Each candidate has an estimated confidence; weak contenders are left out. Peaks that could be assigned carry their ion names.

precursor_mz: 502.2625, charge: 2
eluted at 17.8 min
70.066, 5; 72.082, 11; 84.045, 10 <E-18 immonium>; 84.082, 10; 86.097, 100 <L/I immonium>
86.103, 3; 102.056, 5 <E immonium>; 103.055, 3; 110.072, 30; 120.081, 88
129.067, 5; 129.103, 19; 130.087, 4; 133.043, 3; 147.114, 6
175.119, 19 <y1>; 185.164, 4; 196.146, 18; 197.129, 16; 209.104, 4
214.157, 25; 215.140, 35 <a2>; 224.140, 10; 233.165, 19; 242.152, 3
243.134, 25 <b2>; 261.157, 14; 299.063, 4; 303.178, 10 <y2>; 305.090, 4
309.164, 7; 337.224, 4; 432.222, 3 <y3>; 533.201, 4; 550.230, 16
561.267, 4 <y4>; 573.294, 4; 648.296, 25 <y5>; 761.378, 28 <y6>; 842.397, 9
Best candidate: LELSEEQR
Confidence in the match: strong, 90%
Mass error: +12.2 ppm | Matched intensity: 43% | Cleavages seen: 6 of 7 | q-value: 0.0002 | Organism: Sordaria macrospora | Precursor neutral mass: 1002.510 Da | Order not fixed by the main ion series: L1-E2

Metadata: The sample under study is from Sordaria macrospora. Recorded for this sample: genotype: wild type; medium: SWG medium. Digestion: trypsin. Fragmentation by HCD; spectra measured on Q Exactive HF.